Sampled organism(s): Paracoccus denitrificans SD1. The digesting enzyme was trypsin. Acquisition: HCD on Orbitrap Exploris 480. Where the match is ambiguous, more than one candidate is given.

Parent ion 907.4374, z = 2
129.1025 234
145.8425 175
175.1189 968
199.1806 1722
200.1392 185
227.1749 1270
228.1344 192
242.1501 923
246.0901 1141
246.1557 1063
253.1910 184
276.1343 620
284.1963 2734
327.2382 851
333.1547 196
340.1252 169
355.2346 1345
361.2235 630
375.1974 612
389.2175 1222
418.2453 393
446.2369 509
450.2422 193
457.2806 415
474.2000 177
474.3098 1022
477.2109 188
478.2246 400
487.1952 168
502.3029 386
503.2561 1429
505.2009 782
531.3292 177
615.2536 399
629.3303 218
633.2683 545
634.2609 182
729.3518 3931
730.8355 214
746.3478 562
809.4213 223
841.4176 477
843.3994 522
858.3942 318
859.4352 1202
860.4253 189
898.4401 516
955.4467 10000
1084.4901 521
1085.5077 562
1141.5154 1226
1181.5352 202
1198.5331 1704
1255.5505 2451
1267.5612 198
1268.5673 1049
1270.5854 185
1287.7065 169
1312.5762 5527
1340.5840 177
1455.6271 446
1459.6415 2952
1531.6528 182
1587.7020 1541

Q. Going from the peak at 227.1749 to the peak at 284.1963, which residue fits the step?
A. gap=57.0214; residue=glycine (G); residue mass=57.0215

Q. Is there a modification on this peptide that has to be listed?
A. No, none.

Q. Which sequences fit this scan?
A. ILGAFGGGGEPEPEGAEAR
Reliability: 99%

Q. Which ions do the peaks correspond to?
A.
mz,ion
175.1189,y_1
246.1557,y_2
375.1974,y_3
446.2369,y_4
503.2561,y_5
729.3518,y_7
858.3942,y_8
955.4467,y_9
478.2246,y_9++
1084.4901,y_10
1141.5154,y_11
1198.5331,y_12
1255.5505,y_13
1312.5762,y_14
1459.6415,y_15
1587.7020,y_17
227.1749,b_2
284.1963,b_3
355.2346,b_4
502.3029,b_5
859.4352,b_10
841.4176,b_10-H2O
199.1806,a_2
327.2382,a_4
474.3098,a_5
898.4401,p-H2O++
242.1501,int. LGA
276.1343,int. GAF
333.1547,int. GAFG
389.2175,int. LGAF

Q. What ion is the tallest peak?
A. m/z 955.4467 = y_9; the last 9 residues (PEPEGAEAR), charge 1+.

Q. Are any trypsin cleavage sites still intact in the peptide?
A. It has none.

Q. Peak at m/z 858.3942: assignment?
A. m/z 858.3942: y_8, the last 8 residues (EPEGAEAR), charge 1+.